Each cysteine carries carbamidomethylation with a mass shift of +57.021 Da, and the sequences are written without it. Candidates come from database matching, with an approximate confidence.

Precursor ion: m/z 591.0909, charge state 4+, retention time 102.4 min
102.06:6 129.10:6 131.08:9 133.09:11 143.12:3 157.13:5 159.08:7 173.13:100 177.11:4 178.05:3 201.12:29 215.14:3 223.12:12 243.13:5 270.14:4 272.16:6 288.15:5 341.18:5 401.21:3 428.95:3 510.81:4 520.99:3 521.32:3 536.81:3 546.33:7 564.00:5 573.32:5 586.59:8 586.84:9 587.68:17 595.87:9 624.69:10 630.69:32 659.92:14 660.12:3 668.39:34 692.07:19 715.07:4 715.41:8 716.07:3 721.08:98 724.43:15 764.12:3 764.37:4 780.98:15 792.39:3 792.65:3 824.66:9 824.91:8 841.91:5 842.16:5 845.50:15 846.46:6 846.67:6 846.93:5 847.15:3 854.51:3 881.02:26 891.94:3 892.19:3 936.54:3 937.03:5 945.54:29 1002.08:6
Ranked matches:
- SLSAIEAELEKVAHQLQALRR-(-0.98) 99%
Molecular formula: C102H177N33O31 | Theoretical neutral mass: 2360.3288 Da | Error: +2.4 ppm | Matched intensity: 78% | Backbone bonds with an ion: 12 of 20 | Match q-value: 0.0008 | From protein: Chromogranin-A (CHGA, P10645) | Protein positions: 436-456 | Species: Homo sapiens | Neutral mass: 2360.334 Da
Ion assignments: 102.06 E immonium, 131.08 internal SA-CO, 159.08 internal SA, 173.13 a2, 201.12 b2, 215.14 internal IE-CO, 243.13 internal IE, 270.14 b3-H2O, 272.16 internal LSA, 288.15 b3, 341.18 b4-H2O, 401.21 internal SAIE, 510.81 y8++, 520.99 y13+++, 521.32 y13+++ 13C, 546.33 y9++, 564.00 y14+++, 586.59 parent-H2O++++, 586.84 parent-NH3++++, 587.68 y15+++, 595.87 y10++, 630.69 y16+++, 659.92 y11++, 668.39 y17+++, 692.07 y18+++, 721.08 y19+++, 724.43 y12++, 780.98 y13++, 845.50 y14++, 881.02 y15++, 936.54 y16-H2O++, 937.03 y16-NH3++, 945.54 y16++, 1002.08 y17++

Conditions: The sample comes from Homo sapiens. Lysates: urea lysis, methanol/chloroform peptide extraction; supernatants acidified. Reduction/alkylation, Oasis HLB SPE. Nano-LC C18 (Poroshell 50 cm), 95 min gradient, Orbitrap Exploris 480 DDA, stepped HCD. Experimental condition: genotype: CPE knockout. Protease treatment was omitted before the peptides were measured. Data acquired on Orbitrap Exploris 480.